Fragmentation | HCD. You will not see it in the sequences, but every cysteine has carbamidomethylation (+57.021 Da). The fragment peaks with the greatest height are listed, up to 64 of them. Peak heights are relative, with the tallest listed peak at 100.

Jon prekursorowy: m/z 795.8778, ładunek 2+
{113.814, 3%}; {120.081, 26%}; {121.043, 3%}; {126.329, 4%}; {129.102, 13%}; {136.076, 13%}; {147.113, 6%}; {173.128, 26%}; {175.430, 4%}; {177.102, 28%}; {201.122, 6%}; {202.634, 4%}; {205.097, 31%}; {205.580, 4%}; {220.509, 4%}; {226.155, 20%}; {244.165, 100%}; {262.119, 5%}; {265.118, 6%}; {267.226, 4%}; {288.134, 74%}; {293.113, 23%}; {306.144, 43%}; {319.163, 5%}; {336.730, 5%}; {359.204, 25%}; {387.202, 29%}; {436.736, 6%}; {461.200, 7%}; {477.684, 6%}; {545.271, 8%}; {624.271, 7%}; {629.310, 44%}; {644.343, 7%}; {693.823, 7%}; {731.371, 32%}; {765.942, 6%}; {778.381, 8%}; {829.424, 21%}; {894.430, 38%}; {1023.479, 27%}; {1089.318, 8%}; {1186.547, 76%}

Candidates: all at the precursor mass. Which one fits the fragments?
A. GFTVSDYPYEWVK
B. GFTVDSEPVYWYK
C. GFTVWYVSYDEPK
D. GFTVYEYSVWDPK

Answer D: GFTVYEYSVWDPK. b and y ions matched in the spectrum: 5 for A, 5 for B, 6 for C and 10 for D.

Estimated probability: 99%
Assigned peaks: 120.081 F immonium, 129.102 y(1)-H2O+, 136.076 Y immonium, 147.113 y(1)+, 173.128 internal TV-CO, 177.102 a(2)+, 201.122 internal TV, 205.097 b(2)+, 226.155 y(2)-H2O+, 244.165 y(2)+, 265.118 internal YE-CO, 288.134 b(3)-H2O+, 293.113 internal YE, 306.144 b(3)+, 387.202 b(4)-H2O+, 545.271 y(4)+, 644.343 y(5)+, 731.371 y(6)+, 894.430 y(7)+, 1023.479 y(8)+, 1186.547 y(9)+